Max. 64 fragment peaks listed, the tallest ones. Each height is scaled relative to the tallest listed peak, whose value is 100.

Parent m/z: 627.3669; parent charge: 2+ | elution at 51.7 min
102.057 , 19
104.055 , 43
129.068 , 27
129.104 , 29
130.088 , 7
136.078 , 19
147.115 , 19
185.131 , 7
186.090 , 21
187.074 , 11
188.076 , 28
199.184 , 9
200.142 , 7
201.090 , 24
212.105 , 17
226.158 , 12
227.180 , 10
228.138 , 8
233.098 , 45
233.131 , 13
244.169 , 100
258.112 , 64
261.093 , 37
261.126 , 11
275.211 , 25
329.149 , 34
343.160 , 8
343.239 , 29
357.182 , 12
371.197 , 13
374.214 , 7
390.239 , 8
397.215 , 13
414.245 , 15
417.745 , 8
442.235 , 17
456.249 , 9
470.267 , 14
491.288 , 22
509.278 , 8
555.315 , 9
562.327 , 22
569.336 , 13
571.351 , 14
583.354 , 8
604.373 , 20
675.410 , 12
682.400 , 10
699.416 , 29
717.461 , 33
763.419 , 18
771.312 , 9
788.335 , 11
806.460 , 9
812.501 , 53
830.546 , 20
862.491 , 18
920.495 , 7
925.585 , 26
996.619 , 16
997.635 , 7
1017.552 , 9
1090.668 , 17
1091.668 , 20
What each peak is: {"102.057": "imm. E", "129.068": "b2", "129.104": "y1-H2O", "130.088": "y1-NH3", "147.115": "y1", "226.158": "y2-H2O", "244.169": "y2", "258.112": "b3", "329.149": "b4", "343.239": "y3", "357.182": "int. QEV", "371.197": "int. LQE", "442.235": "b5", "456.249": "int. QEVV", "470.267": "int. LQEV", "555.315": "b6", "571.351": "y5", "699.416": "y6", "812.501": "y7", "925.585": "y8", "996.619": "y9"}
Peptide: AGEALLQEVVPK
Confidence in the match: almost certain, 99%
Alternatives: none found
Monoisotopic mass: 1252.7027 Da; Bonds covered: 9 of 11; Precursor neutral mass: 1252.719 Da
Probably mixed in: MEANLDNPYILITDKK (3+, m/z 626.67): b2 261.093, y2 275.211, y3 390.239, y4 491.288, y5 604.373, y6 717.461, b7 788.335, y7 830.546, y9 1090.668

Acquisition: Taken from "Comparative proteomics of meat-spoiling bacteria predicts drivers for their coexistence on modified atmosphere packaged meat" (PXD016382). Conditions of this sample: material: bacterial cells; medium: meat simulation medium; time: exponential growth phase. Proteolysis: trypsin. Instrument used: Q Exactive HF-X. Fragmentation used: HCD.